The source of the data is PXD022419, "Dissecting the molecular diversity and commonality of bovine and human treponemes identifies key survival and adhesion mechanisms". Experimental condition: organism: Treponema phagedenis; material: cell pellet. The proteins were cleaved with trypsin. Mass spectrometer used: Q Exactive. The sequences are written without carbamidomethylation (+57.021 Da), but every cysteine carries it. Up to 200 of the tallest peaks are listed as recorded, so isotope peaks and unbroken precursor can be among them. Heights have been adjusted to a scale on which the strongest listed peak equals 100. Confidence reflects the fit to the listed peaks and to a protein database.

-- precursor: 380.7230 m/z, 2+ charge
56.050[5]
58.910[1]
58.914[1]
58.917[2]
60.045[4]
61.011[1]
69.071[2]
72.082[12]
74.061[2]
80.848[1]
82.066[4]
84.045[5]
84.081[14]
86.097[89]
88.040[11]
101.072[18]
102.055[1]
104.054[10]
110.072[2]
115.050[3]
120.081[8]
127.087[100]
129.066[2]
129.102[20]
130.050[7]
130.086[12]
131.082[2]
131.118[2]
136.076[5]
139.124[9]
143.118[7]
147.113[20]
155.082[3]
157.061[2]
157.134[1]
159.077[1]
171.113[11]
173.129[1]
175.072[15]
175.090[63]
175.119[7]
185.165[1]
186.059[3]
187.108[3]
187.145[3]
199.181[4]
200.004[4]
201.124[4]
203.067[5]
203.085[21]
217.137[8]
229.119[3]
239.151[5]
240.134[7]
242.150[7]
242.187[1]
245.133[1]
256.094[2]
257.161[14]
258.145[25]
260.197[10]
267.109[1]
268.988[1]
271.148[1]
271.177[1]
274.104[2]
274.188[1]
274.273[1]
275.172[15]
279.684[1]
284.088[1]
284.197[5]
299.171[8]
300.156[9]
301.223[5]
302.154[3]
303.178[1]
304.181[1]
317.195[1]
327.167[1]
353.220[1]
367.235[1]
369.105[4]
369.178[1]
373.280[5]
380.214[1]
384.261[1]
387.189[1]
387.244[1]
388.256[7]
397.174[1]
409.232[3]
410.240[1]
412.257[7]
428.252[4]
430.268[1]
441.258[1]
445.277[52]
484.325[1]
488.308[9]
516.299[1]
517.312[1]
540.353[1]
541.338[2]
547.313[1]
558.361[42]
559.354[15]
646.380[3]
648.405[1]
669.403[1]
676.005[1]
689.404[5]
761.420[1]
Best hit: AMIGLQK
Match probability: 0.99
Formula: C33H61N9O9S
Calculated monoisotopic mass: 759.4313 Da
Precursor error: +0.2 ppm
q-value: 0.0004
Precursor neutral mass: 759.431 Da
Residues whose order the peaks leave open: none
Explained peaks: 86.10 -> immonium L/I | 175.09 -> a2 | 445.28 -> y4 | 558.36 -> y5 | 258.15 -> y2-NH3 | 203.09 -> b2 | 147.11 -> y1 | 129.10 -> y1-H2O | 101.07 -> immonium Q | 275.17 -> y2 | 84.08 -> immonium K-NH3 | 257.16 -> y2-H2O | 130.09 -> y1-NH3 | 171.11 -> internal IG | 104.05 -> immonium M | 217.14 -> internal MI-CO | 299.17 -> internal GLQ | 388.26 -> y3 | 242.15 -> internal LQ | 143.12 -> internal IG-CO | 412.26 -> internal IGLQ | 284.20 -> internal IGL | 84.05 -> immonium Q-NH3 | 689.40 -> y6 | 428.25 -> y4-NH3 | 302.15 -> internal MIG | 541.34 -> y5-NH3 | 245.13 -> internal MI | 279.68 -> y5^2
Apparently also in the isolation window: DSADILK (2+), giving 203.07 -> b2 | 260.20 -> y2 | 274.10 -> b3 | 373.28 -> y3 | 488.31 -> y4 | 646.38 -> y6